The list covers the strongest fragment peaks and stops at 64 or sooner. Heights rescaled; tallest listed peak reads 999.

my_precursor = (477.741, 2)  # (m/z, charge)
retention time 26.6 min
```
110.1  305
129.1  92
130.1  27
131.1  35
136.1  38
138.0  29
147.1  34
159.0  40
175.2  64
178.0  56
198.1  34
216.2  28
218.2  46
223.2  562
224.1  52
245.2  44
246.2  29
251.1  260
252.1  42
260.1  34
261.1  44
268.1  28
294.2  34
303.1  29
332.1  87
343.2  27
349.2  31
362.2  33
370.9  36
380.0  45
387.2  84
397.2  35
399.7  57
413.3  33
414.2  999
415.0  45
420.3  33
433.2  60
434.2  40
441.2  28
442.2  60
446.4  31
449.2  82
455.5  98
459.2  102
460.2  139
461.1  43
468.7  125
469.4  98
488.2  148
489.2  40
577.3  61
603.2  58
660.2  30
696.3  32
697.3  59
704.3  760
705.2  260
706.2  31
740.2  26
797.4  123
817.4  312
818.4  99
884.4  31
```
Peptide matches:
1. HITDQQGR [99%]
PTMs: none; Elemental formula: C38H63N15O14; Calculated monoisotopic mass: 953.4679 Da; Share of listed intensity explained: 44%; Cleavages seen: 5 of 7; Protein: Krev interaction trapped protein 1 (Krit1, Q6S5J6); Position in protein: 383-390; Taxon: Mus musculus
Peak identities:
| m/z | ion |
|---|---|
| 175.2 | y1 |
| 488.2 | y4 |
| 603.2 | y5 |
| 704.3 | y6 |
| 817.4 | y7 |
| 251.1 | b2 |
| 343.2 | y3-NH3 |
| 449.2 | b4-H2O |
| 577.3 | b5-H2O |
| 223.2 | a2 |
| 468.7 | parent-H2O²⁺ |
| 489.2 | y4+i |
| 705.2 | y6+i |
| 818.4 | y7+i |

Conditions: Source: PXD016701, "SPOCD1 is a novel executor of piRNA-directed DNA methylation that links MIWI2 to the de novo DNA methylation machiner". Organism: Mus musculus. The study asks how the piRNA-guided protein MIWI2 directs de novo DNA methylation of young transposable elements in male foetal germ cells. Anti-HA affinity purifications from foetal testes of mice carrying HA-tagged SPOCD1 were compared with the same purification from wild-type testes to find SPOCD1-associated proteins, with lysates treated with benzonase. Sample conditions: material: foetal testis; time: embryonic day 16.5; genotype: Spocd1 HA-tagged (Spocd1HA/+); treatment: benzonase; extract: anti-HA immunoprecipitation. Protein digestion was performed with trypsin. Fragmentation by HCD; spectra measured on Orbitrap Fusion Lumos. Fragment tolerance: 0.5 m/z.